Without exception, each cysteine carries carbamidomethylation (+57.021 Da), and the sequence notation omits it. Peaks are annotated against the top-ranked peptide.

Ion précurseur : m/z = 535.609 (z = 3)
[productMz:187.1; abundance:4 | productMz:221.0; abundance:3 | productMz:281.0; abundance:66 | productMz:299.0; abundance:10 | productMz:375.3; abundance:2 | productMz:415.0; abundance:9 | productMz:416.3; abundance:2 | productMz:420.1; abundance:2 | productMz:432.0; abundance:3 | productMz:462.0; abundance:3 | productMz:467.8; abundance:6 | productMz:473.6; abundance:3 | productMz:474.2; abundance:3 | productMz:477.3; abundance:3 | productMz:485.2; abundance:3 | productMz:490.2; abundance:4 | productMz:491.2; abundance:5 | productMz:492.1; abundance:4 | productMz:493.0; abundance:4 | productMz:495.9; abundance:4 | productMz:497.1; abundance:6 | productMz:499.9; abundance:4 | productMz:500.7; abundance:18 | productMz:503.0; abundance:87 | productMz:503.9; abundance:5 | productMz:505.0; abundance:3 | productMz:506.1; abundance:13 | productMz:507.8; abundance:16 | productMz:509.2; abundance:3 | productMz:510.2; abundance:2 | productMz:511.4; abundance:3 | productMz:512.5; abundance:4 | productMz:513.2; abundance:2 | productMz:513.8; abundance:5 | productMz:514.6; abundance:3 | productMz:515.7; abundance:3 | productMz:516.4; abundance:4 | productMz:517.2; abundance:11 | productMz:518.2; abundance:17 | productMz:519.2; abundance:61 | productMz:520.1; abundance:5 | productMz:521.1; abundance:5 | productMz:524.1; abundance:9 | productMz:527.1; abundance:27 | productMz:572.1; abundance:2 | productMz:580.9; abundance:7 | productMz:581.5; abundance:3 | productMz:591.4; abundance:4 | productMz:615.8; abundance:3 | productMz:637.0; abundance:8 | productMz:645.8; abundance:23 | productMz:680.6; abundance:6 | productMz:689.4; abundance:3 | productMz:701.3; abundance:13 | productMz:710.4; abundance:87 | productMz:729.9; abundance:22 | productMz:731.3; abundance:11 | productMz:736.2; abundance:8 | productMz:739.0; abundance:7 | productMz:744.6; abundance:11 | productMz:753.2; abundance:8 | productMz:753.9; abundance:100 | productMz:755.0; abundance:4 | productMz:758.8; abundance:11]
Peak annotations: 375.3 y3 +LDK; 591.4 y5 +SE; 495.9 y8^2 +KRD; 580.9 y10^2 +AV; 645.8 y11^2 +E; 753.9 y13^2 +SE; 503.0 y13^3; 187.1 b2 +VS; 507.8 b9^2; 729.9 b13^2; 744.6 y13-H2O^2
Proposed peptide: VSEEAVKRDSELDK
Confidence: 0.90
Modifications: none; Formula: C66H113N19O27; Intensity explained: 35%; Cleavages seen: 8 of 13; Organism: Mus musculus; Precursor neutral mass: 1603.805 Da; Order taken from the database: A5-V6, K7-D9, S10-E11, L12-D13

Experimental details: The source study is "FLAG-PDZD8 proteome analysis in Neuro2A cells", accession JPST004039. Sample species: Mus musculus. Recorded for this sample: strain: Neuro2A; material: cells; extract: anti-FLAG immunoprecipitate. Proteolysis: trypsin. MS instrument: LTQ Orbitrap. Fragment masses are of low resolution, good to about 0.5 m/z.